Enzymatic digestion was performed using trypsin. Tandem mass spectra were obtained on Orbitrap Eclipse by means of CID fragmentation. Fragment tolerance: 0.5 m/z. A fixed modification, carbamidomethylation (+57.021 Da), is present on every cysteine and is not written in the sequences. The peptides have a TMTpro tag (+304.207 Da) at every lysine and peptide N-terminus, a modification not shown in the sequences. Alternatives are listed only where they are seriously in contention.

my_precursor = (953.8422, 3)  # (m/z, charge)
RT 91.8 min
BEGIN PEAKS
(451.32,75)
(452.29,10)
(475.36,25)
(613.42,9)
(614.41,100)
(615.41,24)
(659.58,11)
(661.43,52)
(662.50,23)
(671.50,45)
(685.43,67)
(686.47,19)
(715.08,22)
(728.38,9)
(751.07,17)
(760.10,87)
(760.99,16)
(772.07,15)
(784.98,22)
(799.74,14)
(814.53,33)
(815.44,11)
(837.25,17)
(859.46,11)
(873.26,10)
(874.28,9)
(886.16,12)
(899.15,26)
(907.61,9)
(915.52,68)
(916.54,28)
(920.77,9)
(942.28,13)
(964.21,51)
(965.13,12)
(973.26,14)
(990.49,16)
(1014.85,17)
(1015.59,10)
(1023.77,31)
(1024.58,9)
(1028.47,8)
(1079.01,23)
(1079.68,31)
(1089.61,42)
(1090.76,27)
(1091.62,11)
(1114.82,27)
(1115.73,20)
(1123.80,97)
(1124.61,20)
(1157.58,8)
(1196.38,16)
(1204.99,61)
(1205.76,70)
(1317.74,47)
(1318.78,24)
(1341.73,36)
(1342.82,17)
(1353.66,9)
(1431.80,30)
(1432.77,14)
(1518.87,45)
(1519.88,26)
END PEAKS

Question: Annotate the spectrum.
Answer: y1 at 451.32, y1 M+1 at 452.29, b2 at 475.36, y2 at 614.41, y2 M+1 at 615.41, b9^2 at 659.58, b3 at 661.43, b3 M+1 at 662.50, y9^2 at 671.50, y3 at 685.43, y3 M+1 at 686.47, y10^2 at 715.08, b11-H2O^2 at 751.07, b11^2 at 760.10, y11^2 at 772.07, y4 at 814.53, y4 M+1 at 815.44, b5 at 859.46, b13^2 at 873.26, y13^2 at 886.16, b14-H2O^2 at 907.61, y5 at 915.52, b15-H2O^2 at 964.21, b15^2 at 973.26, b6 at 990.49, b16^2 at 1023.77, y6 at 1028.47, b7 at 1089.61, b7 M+1 at 1090.76, b18-H2O^2 at 1114.82, b18^2 at 1123.80, b19^2 at 1204.99, b9 at 1317.74, b9 M+1 at 1318.78, y9 at 1341.73, y9 M+1 at 1342.82, b10 at 1431.80, b10 M+1 at 1432.77, b11 at 1518.87, b11 M+1 at 1519.88

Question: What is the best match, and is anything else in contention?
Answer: AVWPTMVDINSPESLTEAYK
Match probability: 0.99

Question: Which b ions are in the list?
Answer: b2, b3, b5, b6, b7, b9, b10, b11, b13, b15, b16, b18 and b19.

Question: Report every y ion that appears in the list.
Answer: y1, y2, y3, y4, y5, y6, y9, y10, y11 and y13.

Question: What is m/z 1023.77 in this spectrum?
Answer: The annotation at m/z 1023.77 is b16^2, which stands for the first 16 residues (AVWPTMVDINSPESLT), charge 2+.

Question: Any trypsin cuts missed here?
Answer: No, none.